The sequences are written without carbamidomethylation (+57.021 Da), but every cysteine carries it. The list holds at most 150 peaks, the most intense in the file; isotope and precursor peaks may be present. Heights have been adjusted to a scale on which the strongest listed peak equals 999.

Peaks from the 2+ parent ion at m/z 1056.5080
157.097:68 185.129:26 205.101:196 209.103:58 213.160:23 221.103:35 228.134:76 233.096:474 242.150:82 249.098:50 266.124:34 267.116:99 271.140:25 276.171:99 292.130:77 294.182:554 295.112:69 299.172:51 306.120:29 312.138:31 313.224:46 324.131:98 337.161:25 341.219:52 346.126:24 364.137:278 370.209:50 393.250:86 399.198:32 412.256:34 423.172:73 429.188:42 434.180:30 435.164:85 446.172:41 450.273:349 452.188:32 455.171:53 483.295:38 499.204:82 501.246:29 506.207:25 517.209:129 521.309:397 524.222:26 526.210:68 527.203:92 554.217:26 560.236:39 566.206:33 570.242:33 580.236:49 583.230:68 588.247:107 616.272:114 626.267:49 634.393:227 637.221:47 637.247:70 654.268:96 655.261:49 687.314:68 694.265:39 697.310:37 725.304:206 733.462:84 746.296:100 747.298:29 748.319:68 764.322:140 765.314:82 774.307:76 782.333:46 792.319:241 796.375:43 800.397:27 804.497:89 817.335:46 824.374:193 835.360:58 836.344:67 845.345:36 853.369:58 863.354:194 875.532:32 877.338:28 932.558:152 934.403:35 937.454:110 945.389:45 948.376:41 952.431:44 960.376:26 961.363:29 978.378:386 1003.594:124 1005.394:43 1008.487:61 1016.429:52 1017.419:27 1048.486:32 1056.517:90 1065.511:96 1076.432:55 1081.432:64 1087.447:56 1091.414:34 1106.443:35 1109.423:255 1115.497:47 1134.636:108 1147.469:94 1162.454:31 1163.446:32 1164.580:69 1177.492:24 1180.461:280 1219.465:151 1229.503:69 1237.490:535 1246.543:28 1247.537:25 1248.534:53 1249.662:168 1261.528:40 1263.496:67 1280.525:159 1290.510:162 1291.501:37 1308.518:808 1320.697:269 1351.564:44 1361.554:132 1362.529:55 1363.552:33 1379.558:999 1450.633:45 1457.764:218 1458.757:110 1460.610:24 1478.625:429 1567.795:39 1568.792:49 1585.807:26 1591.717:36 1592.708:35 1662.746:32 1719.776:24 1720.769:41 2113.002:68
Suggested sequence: TMMYQHADMAGAAVIAGVFK
Posterior probability: 0.99
Modifications: none | Elemental formula: C93H146N24O26S3 | Matched intensity: 73% | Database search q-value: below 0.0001
Fragment matches: b13 1379.558, b12 1308.518, y2 294.182, b11 1237.490, b2 233.096, b14 1478.625, y5 521.309, b8 978.378, y4 450.273, b10 1180.461, b3 364.137, y14 1320.697, b9 1109.423, b6 792.319, y6 634.393, y15 1457.764, a2 205.101, b7 863.354, y13 1249.662, b12-H2O 1290.510, a12 1280.525, y10 932.558, b11-H2O 1219.465, a6 764.322, b13-H2O 1361.554, y11 1003.594, y15 M+1 1458.757, y12 1134.636, internal MY-CO 267.116, y2-H2O 276.171, internal HAD 324.131, b4 527.203, y8 804.497, y3 393.250, y7 733.462, internal AAV 242.150, a4 499.204, internal YQ 292.130, internal AGV 228.134, b6-H2O 774.307, internal MYQ 423.172, b5-H2O 637.247, internal MY 295.112, internal GV 157.097, a9 1081.432, internal HA 209.103, a7 835.360, b13-NH3 1362.529, internal HADM 455.171, internal VIAG 341.219, internal GAAV 299.172, b5 655.261, y16-NH3 1568.792, a14 1450.633, a13 1351.564, internal YQH 429.188, b17 M+1 1720.769, y16-H2O 1567.795, b7-H2O 845.345, b15 1591.717, b15 M+1 1592.708, internal QH 266.124, b9-H2O 1091.414, internal QHAD 452.188, y9 875.532, b16 1662.746, b10-H2O 1162.454, b8-NH3 961.363, y16 1585.807, b8-H2O 960.376, internal IA 185.129, internal AGAA 271.140, internal QHA 337.161, b14-H2O 1460.610, b3-H2O 346.126, b17 1719.776, internal VI 213.160

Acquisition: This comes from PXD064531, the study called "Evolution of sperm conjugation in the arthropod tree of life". Sample conditions: organism: Cuerna striata; material: spermatostyles (pooled from several males); extract: SDS-PAGE gel slice, in-gel tryptic digest; fraction: gel slice 2. Digestion of the proteins employed trypsin. Spectrometer: Orbitrap Fusion Lumos.